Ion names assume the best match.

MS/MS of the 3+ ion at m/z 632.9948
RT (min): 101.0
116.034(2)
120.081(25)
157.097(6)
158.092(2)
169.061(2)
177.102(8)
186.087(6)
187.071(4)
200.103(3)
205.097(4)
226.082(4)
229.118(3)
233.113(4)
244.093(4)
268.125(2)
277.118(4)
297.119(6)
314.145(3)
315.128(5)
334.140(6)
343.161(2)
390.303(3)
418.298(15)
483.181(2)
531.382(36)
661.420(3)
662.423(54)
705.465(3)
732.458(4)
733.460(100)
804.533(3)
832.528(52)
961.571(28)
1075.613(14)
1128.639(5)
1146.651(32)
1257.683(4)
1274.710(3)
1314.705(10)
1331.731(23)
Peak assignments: {"116.034": "y1-H2O+", "120.081": "imm. F", "157.097": "internal GV", "158.092": "internal NA-CO", "169.061": "internal EG-H2O", "177.102": "internal GF-CO", "186.087": "internal NA", "187.071": "internal EG", "200.103": "internal AQ", "205.097": "internal GF", "226.082": "internal EN-H2O", "229.118": "internal VE", "233.113": "y2+", "244.093": "internal EN", "277.118": "internal FE", "297.119": "internal ENA-H2O", "314.145": "internal NAQ", "315.128": "internal ENA", "334.140": "internal GFE", "343.161": "internal VEN", "390.303": "a1+", "418.298": "b1+", "531.382": "b2+", "662.423": "b3+", "705.465": "a4+", "733.460": "b4+", "804.533": "a5+", "832.528": "b5+", "961.571": "b6+", "1075.613": "b7+", "1128.639": "b8-H2O+", "1146.651": "b8+", "1257.683": "b9-NH3+", "1274.710": "b9+", "1314.705": "b10-NH3+", "1331.731": "b10+"}
Proposed peptide: [+304.2071]-LLMAVENAQGFEGVD (very high)
Molecular formula: C77[13C]7H134N18[15N]2O27S
Backbone bonds with an ion: 11 of 14
Source protein: HECT-type E3 ubiquitin transferase (Nedd4l, A0A0G2JUY1)
Taxon: Rattus norvegicus
Measured neutral mass: 1895.963 Da
Order not shown by the fragments: F11-G13, V14-D15

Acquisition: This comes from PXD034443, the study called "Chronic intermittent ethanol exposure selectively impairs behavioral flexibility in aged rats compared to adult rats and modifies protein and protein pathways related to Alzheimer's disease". Organism(s): Rattus norvegicus. Experimental condition: material: hippocampus; time: aged (70 weeks old at start); tmt mix: ethanol gavage and water gavage rats; fraction: 1. Enzyme used for proteolysis: trypsin. Analysis was carried out on Q Exactive HF.